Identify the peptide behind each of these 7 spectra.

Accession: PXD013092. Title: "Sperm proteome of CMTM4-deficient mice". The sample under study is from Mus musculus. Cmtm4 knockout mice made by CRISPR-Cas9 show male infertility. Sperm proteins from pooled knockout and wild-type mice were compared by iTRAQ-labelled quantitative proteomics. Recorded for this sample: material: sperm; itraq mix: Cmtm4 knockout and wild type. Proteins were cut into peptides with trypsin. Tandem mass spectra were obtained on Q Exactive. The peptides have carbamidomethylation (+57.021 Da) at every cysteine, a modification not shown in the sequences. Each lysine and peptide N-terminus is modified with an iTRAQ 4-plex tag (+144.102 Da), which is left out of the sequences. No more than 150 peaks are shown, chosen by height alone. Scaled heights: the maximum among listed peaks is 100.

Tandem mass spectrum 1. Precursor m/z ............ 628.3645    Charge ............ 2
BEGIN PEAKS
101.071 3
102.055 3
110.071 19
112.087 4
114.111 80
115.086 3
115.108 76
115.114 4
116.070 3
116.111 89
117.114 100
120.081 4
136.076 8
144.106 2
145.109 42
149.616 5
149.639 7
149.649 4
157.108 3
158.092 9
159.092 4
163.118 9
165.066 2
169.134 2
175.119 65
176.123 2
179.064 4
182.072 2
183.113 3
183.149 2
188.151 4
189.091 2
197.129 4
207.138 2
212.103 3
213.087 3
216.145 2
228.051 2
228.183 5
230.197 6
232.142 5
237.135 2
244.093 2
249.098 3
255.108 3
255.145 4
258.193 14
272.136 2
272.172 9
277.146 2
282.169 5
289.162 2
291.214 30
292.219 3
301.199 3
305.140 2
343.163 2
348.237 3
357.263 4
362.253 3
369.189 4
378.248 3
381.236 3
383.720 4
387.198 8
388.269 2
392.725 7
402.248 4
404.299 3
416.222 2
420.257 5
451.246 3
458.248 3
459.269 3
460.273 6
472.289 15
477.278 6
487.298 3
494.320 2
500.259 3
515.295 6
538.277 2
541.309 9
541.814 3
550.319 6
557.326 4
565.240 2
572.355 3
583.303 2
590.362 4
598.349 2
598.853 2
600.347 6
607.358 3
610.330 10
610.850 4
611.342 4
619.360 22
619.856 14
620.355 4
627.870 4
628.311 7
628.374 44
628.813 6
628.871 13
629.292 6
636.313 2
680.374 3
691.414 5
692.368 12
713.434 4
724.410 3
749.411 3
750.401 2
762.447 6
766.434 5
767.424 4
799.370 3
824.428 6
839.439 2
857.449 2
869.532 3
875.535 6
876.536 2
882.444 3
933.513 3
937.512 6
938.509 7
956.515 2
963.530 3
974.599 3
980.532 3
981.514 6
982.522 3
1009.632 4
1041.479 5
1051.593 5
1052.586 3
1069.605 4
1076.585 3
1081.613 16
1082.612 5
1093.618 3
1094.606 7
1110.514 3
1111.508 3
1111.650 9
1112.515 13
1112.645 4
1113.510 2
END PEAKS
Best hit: IVDQIRPDR
Chance of being right: 0.99
Modified residues: only the fixed ones
Residues whose order the peaks leave open: P7-D8
Assignments: 101.071 (imm. Q) | 112.087 (imm. R-NH3) | 114.111 (reporter) | 115.108 (reporter) | 115.114 (reporter) | 116.111 (reporter) | 117.114 (reporter) | 145.109 (intact tag) | 157.108 (y1-H2O) | 158.092 (y1-NH3) | 175.119 (y1) | 176.123 (y1 isotope) | 230.197 (a1) | 258.193 (b1) | 272.136 (y2-H2O) | 343.163 (internal-VDQ) | 357.263 (b2) | 369.189 (y3-H2O) | 383.720 (y6-H2O++) | 387.198 (y3) | 392.725 (y6++) | 472.289 (b3) | 541.309 (b8++) | 541.814 (b8++ isotope) | 572.355 (a4) | 600.347 (b4) | 619.360 (precursor-H2O++) | 619.856 (precursor-H2O++ isotope) | 620.355 (precursor-H2O++ 2nd isotope) | 713.434 (b5) | 766.434 (y6-H2O) | 869.532 (b6) | 882.444 (y7-NH3) | 980.532 (y8-H2O) | 981.514 (y8-NH3) | 982.522 (y8-NH3 isotope) | 1081.613 (b8) | 1082.612 (b8 isotope)

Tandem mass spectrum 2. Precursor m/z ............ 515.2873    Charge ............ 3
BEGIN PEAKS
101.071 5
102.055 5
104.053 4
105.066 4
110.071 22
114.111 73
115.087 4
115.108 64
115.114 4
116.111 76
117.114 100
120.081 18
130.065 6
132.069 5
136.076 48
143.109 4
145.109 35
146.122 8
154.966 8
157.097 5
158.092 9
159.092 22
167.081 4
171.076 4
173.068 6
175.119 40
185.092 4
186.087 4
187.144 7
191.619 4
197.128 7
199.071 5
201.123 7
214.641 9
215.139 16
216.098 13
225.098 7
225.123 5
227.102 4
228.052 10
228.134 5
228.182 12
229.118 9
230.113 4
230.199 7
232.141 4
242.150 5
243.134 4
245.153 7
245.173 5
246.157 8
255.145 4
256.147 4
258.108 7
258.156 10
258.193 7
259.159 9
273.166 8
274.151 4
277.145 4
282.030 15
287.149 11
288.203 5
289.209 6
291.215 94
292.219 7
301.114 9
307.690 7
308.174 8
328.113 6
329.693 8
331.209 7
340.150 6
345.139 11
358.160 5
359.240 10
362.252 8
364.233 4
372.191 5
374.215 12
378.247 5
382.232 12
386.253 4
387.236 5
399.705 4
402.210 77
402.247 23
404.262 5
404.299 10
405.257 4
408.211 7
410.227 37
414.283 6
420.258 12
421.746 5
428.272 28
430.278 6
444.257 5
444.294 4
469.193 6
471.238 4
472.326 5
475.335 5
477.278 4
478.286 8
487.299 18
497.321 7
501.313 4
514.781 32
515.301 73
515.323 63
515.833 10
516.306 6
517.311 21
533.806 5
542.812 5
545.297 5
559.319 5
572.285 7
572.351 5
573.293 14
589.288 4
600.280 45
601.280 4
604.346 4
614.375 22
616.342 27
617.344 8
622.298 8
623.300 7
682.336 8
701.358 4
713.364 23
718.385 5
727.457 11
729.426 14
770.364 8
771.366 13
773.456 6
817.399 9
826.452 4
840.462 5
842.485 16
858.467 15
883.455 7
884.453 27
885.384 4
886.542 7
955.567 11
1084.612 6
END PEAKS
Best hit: AGHYLELGAEIAR
Chance of being right: 0.90
Modified residues: only the fixed ones
Protein: Mannosyl-oligosaccharide 1,2-alpha-mannosidase IB (Man1a2, P39098)
Position in protein: 480-492
Residues whose order the peaks leave open: A1-G2, A9-E10
Assignments: 102.055 (imm. E) | 110.071 (imm. H) | 114.111 (reporter) | 115.108 (reporter) | 115.114 (reporter) | 116.111 (reporter) | 117.114 (reporter) | 136.076 (imm. Y) | 145.109 (intact tag) | 158.092 (y1-NH3) | 175.119 (y1) | 242.150 (internal-LGA) | 245.173 (a2) | 246.157 (y2) | 258.108 (internal-GAE) | 273.166 (b2) | 287.149 (b4++) | 359.240 (y3) | 382.232 (a3) | 408.211 (b6++) | 410.227 (b3) | 471.238 (internal-GHYL) | 477.278 (y9-H2O++) | 545.297 (a4) | 559.319 (y5) | 573.293 (b4) | 616.342 (y6) | 617.344 (y6 isotope) | 729.426 (y7) | 840.462 (y8-H2O) | 858.467 (y8)

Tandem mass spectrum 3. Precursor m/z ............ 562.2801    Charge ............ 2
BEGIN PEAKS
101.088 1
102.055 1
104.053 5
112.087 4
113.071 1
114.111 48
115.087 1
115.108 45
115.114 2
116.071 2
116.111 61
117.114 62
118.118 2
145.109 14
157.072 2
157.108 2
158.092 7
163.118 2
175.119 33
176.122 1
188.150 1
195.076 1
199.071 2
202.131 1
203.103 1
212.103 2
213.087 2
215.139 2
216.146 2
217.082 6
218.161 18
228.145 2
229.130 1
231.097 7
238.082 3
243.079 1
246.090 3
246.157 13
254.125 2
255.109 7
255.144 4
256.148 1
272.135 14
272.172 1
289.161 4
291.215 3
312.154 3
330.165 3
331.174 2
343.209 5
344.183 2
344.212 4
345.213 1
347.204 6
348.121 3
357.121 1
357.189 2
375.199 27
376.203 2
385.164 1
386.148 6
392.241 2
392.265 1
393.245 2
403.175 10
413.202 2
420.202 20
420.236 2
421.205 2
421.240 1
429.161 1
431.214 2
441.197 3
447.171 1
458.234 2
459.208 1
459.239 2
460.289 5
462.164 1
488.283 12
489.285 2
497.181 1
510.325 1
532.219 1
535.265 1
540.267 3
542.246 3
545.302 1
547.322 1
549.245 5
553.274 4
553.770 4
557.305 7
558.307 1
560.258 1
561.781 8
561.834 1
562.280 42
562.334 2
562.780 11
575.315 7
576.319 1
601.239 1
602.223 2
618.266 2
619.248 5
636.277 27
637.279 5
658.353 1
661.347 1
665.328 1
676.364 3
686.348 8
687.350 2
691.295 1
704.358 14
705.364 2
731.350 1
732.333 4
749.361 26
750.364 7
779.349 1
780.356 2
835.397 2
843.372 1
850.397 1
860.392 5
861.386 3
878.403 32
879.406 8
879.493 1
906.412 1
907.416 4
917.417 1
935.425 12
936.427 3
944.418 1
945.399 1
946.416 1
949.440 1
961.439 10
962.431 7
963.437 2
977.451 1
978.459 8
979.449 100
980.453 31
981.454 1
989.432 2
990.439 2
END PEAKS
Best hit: TEISEMNR
Chance of being right: 0.99
Modified residues: only the fixed ones
Protein: Keratin, type II cytoskeletal 8 (Krt8, P11679)
Position in protein: 311-318
Residues whose order the peaks leave open: none
Assignments: 102.055 (imm. E) | 104.053 (imm. M) | 112.087 (imm. R-NH3) | 114.111 (reporter) | 115.108 (reporter) | 115.114 (reporter) | 116.111 (reporter) | 117.114 (reporter) | 118.118 (reporter isotope) | 145.109 (intact tag) | 157.108 (y1-H2O) | 158.092 (y1-NH3) | 175.119 (y1) | 176.122 (y1 isotope) | 199.071 (internal-SE-H2O) | 217.082 (internal-SE) | 218.161 (a1) | 246.090 (internal-MN) | 246.157 (b1) | 272.135 (y2-NH3) | 289.161 (y2) | 312.154 (internal-EIS-H2O) | 330.165 (internal-EIS) | 347.204 (a2) | 348.121 (internal-SEM) | 357.189 (b2-H2O) | 375.199 (b2) | 376.203 (b2 isotope) | 403.175 (y3-NH3) | 420.202 (y3) | 421.205 (y3 isotope) | 459.208 (internal-EISE) | 460.289 (a3) | 462.164 (internal-SEMN) | 488.283 (b3) | 489.285 (b3 isotope) | 532.219 (y4-NH3) | 547.322 (a4) | 549.245 (y4) | 553.274 (precursor-H2O++) | 557.305 (b4-H2O) | 558.307 (b4-H2O isotope) | 562.280 (precursor++) | 562.780 (precursor++ isotope) | 575.315 (b4) | 576.319 (b4 isotope) | 618.266 (y5-H2O) | 619.248 (y5-NH3) | 636.277 (y5) | 637.279 (y5 isotope) | 676.364 (a5) | 686.348 (b5-H2O) | 687.350 (b5-H2O isotope) | 704.358 (b5) | 705.364 (b5 isotope) | 731.350 (y6-H2O) | 732.333 (y6-NH3) | 749.361 (y6) | 750.364 (y6 isotope) | 835.397 (b6) | 860.392 (y7-H2O) | 878.403 (y7) | 879.406 (y7 isotope) | 949.440 (b7)

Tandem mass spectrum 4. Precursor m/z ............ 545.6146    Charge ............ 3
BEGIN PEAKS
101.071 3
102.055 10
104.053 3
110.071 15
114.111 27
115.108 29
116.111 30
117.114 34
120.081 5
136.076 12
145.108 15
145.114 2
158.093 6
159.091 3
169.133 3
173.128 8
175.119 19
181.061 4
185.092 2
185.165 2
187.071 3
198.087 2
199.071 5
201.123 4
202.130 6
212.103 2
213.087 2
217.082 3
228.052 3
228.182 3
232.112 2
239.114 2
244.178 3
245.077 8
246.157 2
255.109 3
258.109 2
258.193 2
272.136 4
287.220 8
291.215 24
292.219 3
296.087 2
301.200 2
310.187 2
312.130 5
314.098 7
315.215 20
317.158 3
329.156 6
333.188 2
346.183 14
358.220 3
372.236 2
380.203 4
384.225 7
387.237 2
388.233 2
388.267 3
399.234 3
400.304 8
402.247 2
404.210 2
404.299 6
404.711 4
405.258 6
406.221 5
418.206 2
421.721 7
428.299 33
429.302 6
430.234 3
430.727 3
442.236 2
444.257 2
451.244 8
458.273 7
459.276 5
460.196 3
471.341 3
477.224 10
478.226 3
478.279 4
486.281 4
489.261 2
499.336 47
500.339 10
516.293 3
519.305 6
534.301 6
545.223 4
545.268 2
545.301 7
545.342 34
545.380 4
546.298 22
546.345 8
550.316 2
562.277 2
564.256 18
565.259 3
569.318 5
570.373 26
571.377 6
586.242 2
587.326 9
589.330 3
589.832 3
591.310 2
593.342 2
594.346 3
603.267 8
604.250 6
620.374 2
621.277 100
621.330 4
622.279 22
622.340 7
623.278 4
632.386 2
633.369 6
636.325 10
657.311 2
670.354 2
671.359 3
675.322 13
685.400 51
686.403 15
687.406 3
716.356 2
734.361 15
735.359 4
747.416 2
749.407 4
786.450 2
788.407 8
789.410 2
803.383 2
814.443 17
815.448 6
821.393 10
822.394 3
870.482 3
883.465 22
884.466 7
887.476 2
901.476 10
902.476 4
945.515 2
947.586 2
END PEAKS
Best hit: GILAADESIGSMGNR
Chance of being right: 0.99
Modified residues: only the fixed ones
Protein: Fructose-bisphosphate aldolase (Aldoart1, A6ZI46)
Position in protein: 84-98
Residues whose order the peaks leave open: G13-N14
Assignments: 102.055 (imm. E) | 104.053 (imm. M) | 114.111 (reporter) | 115.108 (reporter) | 116.111 (reporter) | 117.114 (reporter) | 145.108 (intact tag) | 158.093 (y1-NH3) | 173.128 (internal-SI-CO) | 175.119 (y1) | 187.071 (internal-AD) | 199.071 (internal-ES-H2O) | 201.123 (internal-SI) | 202.130 (b1) | 217.082 (internal-ES) | 239.114 (y4++) | 245.077 (internal-DE) | 258.109 (internal-AAD) | 272.136 (y2-NH3) | 287.220 (a2) | 315.215 (b2) | 329.156 (y3-NH3) | 346.183 (y3) | 400.304 (a3) | 428.299 (b3) | 429.302 (b3 isotope) | 460.196 (y4-NH3) | 471.341 (a4) | 477.224 (y4) | 478.226 (y4 isotope) | 499.336 (b4) | 500.339 (b4 isotope) | 564.256 (y5) | 565.259 (y5 isotope) | 570.373 (b5) | 571.377 (b5 isotope) | 603.267 (y6-H2O) | 604.250 (y6-NH3) | 621.277 (y6) | 622.279 (y6 isotope) | 623.278 (y6 2nd isotope) | 685.400 (b6) | 686.403 (b6 isotope) | 687.406 (b6 2nd isotope) | 716.356 (y7-H2O) | 734.361 (y7) | 735.359 (y7 isotope) | 786.450 (a7) | 803.383 (y8-H2O) | 814.443 (b7) | 815.448 (b7 isotope) | 821.393 (y8) | 822.394 (y8 isotope) | 883.465 (b8-H2O) | 884.466 (b8-H2O isotope) | 901.476 (b8) | 902.476 (b8 isotope)

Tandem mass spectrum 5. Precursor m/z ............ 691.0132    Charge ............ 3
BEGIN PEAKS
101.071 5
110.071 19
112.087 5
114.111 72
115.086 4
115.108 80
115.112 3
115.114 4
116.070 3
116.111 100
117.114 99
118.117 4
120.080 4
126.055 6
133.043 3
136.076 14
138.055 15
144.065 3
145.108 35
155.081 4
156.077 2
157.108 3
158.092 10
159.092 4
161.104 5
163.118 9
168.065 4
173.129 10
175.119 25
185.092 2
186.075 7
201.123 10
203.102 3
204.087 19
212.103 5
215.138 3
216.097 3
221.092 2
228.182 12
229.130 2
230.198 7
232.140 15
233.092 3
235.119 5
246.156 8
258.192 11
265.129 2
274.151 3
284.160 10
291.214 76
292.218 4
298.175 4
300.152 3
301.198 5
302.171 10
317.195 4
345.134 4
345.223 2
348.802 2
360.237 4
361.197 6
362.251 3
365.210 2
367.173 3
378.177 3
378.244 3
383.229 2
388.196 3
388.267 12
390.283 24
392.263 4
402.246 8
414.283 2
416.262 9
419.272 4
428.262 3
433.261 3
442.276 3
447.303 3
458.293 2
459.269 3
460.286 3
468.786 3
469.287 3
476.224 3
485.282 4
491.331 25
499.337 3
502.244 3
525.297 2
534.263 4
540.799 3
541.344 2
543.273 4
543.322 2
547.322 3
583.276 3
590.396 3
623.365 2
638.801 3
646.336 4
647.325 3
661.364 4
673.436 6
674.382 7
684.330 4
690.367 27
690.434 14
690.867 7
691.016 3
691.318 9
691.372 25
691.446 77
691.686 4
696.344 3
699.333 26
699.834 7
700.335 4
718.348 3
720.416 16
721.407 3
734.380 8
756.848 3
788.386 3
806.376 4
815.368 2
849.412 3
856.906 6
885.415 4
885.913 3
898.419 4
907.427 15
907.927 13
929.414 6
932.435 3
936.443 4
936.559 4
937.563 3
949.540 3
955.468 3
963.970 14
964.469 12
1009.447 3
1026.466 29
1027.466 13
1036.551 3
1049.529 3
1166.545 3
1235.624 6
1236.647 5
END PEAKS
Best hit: LTTVDSQRPGGMTSTYGR
Chance of being right: 0.99
Modified residues: only the fixed ones
Protein: Transcription elongation factor SPT5 (Supt5h, O55201)
Position in protein: 744-761
Residues whose order the peaks leave open: S6-R8, S14-Y16
Assignments: 101.071 (imm. Q) | 112.087 (imm. R-NH3) | 114.111 (reporter) | 115.108 (reporter) | 115.112 (reporter) | 115.114 (reporter) | 116.111 (reporter) | 117.114 (reporter) | 118.117 (reporter isotope) | 136.076 (imm. Y) | 145.108 (intact tag) | 157.108 (y1-H2O) | 158.092 (y1-NH3) | 175.119 (y1) | 212.103 (internal-PGG) | 230.198 (a1) | 232.140 (y2) | 258.192 (b1) | 284.160 (internal-TTV-H2O) | 302.171 (internal-TTV) | 378.177 (y3-NH3) | 442.276 (b3-H2O) | 460.286 (b3) | 541.344 (b4-H2O) | 583.276 (y5) | 674.382 (b5) | 684.330 (y6) | 691.016 (precursor+++) | 699.333 (y13++) | 699.834 (y13++ isotope) | 700.335 (y13++ 2nd isotope) | 756.848 (y14++) | 806.376 (y15++) | 815.368 (y7) | 856.906 (y16++) | 898.419 (y17-H2O++) | 907.427 (y17++) | 907.927 (y17++ isotope) | 929.414 (y9) | 1009.447 (y10-NH3) | 1026.466 (y10) | 1027.466 (y10 isotope)

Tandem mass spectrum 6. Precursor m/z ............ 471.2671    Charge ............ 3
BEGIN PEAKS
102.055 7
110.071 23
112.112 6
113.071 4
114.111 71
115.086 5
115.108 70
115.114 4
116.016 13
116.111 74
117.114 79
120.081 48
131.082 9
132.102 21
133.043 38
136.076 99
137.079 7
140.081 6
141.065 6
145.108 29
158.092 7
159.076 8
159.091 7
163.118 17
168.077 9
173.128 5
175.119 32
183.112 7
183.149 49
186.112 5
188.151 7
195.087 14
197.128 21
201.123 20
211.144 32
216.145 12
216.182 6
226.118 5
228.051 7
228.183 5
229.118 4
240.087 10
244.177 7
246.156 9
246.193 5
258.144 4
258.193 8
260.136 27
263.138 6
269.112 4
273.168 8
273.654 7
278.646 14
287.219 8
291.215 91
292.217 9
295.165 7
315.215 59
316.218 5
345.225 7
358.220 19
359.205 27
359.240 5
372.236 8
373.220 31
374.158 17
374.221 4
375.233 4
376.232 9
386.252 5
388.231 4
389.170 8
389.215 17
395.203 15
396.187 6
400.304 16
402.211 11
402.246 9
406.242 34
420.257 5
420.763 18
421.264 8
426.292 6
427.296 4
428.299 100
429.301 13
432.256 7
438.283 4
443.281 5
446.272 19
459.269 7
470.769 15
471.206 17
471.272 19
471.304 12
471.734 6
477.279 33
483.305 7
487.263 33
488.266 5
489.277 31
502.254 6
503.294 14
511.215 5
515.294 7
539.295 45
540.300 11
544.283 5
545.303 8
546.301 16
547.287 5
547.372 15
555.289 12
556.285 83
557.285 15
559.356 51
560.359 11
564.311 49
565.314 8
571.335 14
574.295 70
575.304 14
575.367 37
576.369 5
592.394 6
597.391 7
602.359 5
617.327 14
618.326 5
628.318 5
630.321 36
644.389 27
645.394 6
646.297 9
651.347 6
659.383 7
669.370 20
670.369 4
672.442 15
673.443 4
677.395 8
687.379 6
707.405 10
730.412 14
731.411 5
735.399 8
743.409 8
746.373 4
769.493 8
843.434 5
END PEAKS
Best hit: AVIFCLSADK
Chance of being right: 0.99
Modified residues: only the fixed ones
Protein: Destrin (Dstn, Q9R0P5)
Position in protein: 35-44
Residues whose order the peaks leave open: none
Assignments: 114.111 (reporter) | 115.108 (reporter) | 115.114 (reporter) | 116.111 (reporter) | 117.114 (reporter) | 120.081 (imm. F) | 133.043 (imm. C(cam)) | 145.108 (intact tag) | 188.151 (a1) | 216.145 (b1) | 273.654 (y4-H2O++) | 287.219 (a2) | 291.215 (y1) | 292.217 (y1 isotope) | 315.215 (b2) | 316.218 (b2 isotope) | 388.231 (y2-H2O) | 389.215 (y2-NH3) | 400.304 (a3) | 406.242 (y2) | 428.299 (b3) | 429.301 (b3 isotope) | 459.269 (y3-H2O) | 477.279 (y3) | 546.301 (y4-H2O) | 547.287 (y4-NH3) | 547.372 (a4) | 564.311 (y4) | 565.314 (y4 isotope) | 575.367 (b4) | 576.369 (b4 isotope) | 659.383 (y5-H2O) | 677.395 (y5) | 707.405 (a5) | 735.399 (b5)

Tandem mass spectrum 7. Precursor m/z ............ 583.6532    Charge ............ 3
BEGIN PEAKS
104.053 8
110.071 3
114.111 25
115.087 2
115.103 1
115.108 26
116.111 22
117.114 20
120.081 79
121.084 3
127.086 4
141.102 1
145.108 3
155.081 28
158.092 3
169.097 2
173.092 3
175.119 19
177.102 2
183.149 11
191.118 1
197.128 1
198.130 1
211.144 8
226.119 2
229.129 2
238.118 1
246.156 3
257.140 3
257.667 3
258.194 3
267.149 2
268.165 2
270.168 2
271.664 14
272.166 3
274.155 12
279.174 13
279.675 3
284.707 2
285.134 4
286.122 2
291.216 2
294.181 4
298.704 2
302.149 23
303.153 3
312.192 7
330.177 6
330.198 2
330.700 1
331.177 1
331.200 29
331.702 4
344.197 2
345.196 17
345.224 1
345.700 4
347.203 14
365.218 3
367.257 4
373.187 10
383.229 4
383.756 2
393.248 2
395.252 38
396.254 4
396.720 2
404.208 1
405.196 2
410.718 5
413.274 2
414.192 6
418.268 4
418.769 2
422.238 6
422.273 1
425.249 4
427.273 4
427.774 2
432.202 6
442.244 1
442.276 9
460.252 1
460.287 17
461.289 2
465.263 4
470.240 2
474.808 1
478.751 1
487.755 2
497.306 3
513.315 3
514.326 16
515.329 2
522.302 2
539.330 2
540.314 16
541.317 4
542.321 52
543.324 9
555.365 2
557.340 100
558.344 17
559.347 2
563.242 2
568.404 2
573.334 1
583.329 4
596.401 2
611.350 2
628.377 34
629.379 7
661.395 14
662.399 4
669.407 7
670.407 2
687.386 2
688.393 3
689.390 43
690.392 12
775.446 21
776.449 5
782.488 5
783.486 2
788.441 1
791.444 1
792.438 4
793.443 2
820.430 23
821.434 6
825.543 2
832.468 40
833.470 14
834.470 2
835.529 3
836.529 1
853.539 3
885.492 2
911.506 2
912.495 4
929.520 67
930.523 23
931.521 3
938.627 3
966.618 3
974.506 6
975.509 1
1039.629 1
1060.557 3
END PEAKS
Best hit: LHFFMPGFAPLTAR
Chance of being right: 0.99
Modified residues: only the fixed ones
Residues whose order the peaks leave open: none
Assignments: 104.053 (imm. M) | 110.071 (imm. H) | 114.111 (reporter) | 115.103 (reporter) | 115.108 (reporter) | 116.111 (reporter) | 117.114 (reporter) | 120.081 (imm. F) | 121.084 (imm. F isotope) | 127.086 (internal-PG-CO) | 141.102 (internal-AP-CO) | 145.108 (intact tag) | 155.081 (internal-PG) | 158.092 (y1-NH3) | 169.097 (internal-AP) | 173.092 (internal-TA) | 175.119 (y1) | 183.149 (internal-PL-CO) | 198.130 (b2++) | 211.144 (internal-PL) | 229.129 (y2-NH3) | 246.156 (y2) | 257.140 (internal-HF-CO) | 258.194 (b1) | 270.168 (y5-H2O++) | 271.664 (b3++) | 272.166 (b3++ isotope) | 279.174 (y5++) | 279.675 (y5++ isotope) | 285.134 (internal-HF) | 286.122 (internal-MPG) | 294.181 (internal-PLT-H2O) | 302.149 (internal-PGF) | 303.153 (internal-PGF isotope) | 312.192 (internal-PLT) | 330.177 (y3-NH3) | 331.177 (y3-NH3 isotope) | 345.196 (b4++) | 345.700 (b4++ isotope) | 347.203 (y3) | 367.257 (a2) | 373.187 (internal-PGFA) | 383.229 (internal-APLT) | 395.252 (b2) | 396.254 (b2 isotope) | 410.718 (b5++) | 432.202 (internal-HFF) | 442.276 (y4-H2O) | 460.287 (y4) | 461.289 (y4 isotope) | 465.263 (y9++) | 470.240 (internal-PGFAP) | 478.751 (b7-H2O++) | 487.755 (b7++) | 514.326 (a3) | 515.329 (a3 isotope) | 539.330 (y5-H2O) | 540.314 (y5-NH3) | 541.317 (y5-NH3 isotope) | 542.321 (b3) | 543.324 (b3 isotope) | 557.340 (y5) | 558.344 (y5 isotope) | 559.347 (y5 2nd isotope) | 563.242 (internal-HFFM) | 611.350 (y6-NH3) | 628.377 (y6) | 629.379 (y6 isotope) | 661.395 (a4) | 662.399 (a4 isotope) | 689.390 (b4) | 690.392 (b4 isotope) | 775.446 (y7) | 776.449 (y7 isotope) | 792.438 (a5) | 793.443 (a5 isotope) | 820.430 (b5) | 821.434 (b5 isotope) | 832.468 (y8) | 833.470 (y8 isotope) | 834.470 (y8 2nd isotope) | 911.506 (y9-H2O) | 912.495 (y9-NH3) | 929.520 (y9) | 930.523 (y9 isotope) | 931.521 (y9 2nd isotope) | 974.506 (b7) | 975.509 (b7 isotope) | 1060.557 (y10)